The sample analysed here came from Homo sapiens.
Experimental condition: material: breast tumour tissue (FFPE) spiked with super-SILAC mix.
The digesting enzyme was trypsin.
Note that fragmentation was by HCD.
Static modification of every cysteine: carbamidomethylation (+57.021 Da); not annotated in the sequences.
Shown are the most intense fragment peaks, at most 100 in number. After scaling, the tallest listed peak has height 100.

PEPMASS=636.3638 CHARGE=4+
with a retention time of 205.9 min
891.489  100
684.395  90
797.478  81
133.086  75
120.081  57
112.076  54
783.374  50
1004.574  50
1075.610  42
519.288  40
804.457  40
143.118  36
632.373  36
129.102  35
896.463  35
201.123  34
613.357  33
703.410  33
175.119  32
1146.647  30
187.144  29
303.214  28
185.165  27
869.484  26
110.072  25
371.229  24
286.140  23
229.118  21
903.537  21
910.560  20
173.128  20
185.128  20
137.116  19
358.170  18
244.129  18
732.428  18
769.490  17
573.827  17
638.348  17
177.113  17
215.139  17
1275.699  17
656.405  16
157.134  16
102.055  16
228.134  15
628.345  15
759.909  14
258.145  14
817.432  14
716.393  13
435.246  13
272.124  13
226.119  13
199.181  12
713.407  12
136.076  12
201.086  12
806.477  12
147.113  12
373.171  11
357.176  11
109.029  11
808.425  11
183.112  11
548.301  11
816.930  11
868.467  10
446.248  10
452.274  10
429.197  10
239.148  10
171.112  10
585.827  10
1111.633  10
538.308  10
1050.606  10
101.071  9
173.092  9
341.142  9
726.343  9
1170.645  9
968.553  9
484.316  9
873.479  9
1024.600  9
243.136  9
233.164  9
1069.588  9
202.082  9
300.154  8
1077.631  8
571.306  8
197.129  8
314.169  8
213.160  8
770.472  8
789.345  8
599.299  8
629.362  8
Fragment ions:
175.119 → y1
303.214 → y2
519.288 → y4
632.373 → y5
703.410 → y6
804.457 → y7
891.489 → y8
446.248 → y8++
1004.574 → y9
1075.610 → y10
538.308 → y10++
1146.647 → y11
573.827 → y11++
1275.699 → y12
638.348 → y12++
873.479 → y8-H2O
371.229 → a3
272.124 → internal-EAA
314.169 → internal-LEA
429.197 → internal-DLEA
102.055 → Imm-E
Putative IDs:
1. [Acetyl]-LKDLEALLNSKEAALSTALSEKR: very strong
Modified residues: acetylation on the N-terminus
Molecular formula: C110H192N30O38
Calculated monoisotopic mass: 2541.4014 Da
Precursor error: +9.7 ppm
Bonds covered: 11 of 22
Source protein: Prelamin-A/C (LMNA, P02545)
Position in protein: 134-156
Protein's organism: Homo sapiens
Observed mass: 2541.426 Da